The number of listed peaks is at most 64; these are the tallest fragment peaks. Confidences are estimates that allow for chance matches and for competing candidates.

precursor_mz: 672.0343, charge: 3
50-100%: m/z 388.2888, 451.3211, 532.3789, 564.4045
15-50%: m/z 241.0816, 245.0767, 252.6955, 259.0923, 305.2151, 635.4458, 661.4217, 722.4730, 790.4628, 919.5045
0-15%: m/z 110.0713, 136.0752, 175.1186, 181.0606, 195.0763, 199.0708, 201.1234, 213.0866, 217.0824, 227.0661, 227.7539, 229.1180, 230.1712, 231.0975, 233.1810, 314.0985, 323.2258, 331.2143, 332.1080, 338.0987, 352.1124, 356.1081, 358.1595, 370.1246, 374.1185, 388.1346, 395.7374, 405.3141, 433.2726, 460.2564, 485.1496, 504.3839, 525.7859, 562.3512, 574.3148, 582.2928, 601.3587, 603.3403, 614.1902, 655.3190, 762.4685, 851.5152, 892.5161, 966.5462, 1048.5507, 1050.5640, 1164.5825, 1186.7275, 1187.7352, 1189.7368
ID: K(+304.21)VEEEEDESALK(+304.21)
Conf.: 98%
Elemental formula: C74[13C]14H146N16[15N]4O32; Mass error: +2.4 ppm; Explained intensity: 71%; Bonds covered: 10 of 11; Source protein: DNA replication licensing factor MCM6 (MCM6, Q14566); Location: 733-744; Observed mass: 2013.081 Da
Assigned peaks:
- 451.3211: y1
- 564.4045: y2
- 635.4458: y3
- 722.4730: y4
- 851.5152: y5
- 966.5462: y6
- 532.3789: b2
- 661.4217: b3
- 331.2143: b3^2
- 790.4628: b4
- 395.7374: b4^2
- 919.5045: b5
- 460.2564: b5^2
- 1048.5507: b6
- 582.2928: b7^2
- 405.3141: a1
- 504.3839: a2
- 762.4685: a4
- 199.0708: ES-18 internal
- 201.1234: VE-28 internal
- 217.0824: ES internal
- 227.0661: ED-18 internal
- 229.1180: VE internal
- 231.0975: EE-28 internal
- 241.0816: EE-18 internal
- 245.0767: ED internal
- 259.0923: EE internal
- 314.0985: DES-18 internal
- 332.1080: DES internal
- 356.1081: EED-18 internal
- 358.1595: VEE internal
- 370.1246: EEE-18 internal
- 374.1185: EED internal
- 388.1346: EEE internal
- 305.2151: tag ion

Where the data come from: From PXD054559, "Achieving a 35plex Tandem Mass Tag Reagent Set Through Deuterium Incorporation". Sample source (organism): Homo sapiens. Experimental condition: material: cells. Proteolysis was carried out with trypsin. Note that fragmentation was by HCD.